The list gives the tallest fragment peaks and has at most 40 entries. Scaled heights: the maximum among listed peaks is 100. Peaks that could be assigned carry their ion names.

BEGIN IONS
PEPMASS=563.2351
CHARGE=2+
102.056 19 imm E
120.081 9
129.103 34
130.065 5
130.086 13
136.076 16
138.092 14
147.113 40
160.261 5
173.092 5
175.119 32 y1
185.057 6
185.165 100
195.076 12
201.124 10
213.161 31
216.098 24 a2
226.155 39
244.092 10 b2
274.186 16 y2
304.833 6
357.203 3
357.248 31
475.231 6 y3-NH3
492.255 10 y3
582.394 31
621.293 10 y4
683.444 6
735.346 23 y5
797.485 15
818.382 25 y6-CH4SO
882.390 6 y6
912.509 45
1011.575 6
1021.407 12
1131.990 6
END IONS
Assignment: NEM[+15.9949]NEW[+31.9898]VR
Probability: 0.90
Next best: none in contention
Mass error: -0.0 ppm; Intensity explained: 27%; Bonds covered: 6 of 7; From protein: Asparagine synthetase [glutamine-hydrolyzing] 1 (asnB, P54420); Residues: 557-564; Observed mass: 1124.456 Da

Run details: Organism: Bacillus subtilis subsp. subtilis str. 168. Recorded for this sample: strain: 168. Protease for the digest: trypsin. For these measurements the instrument was Q Exactive.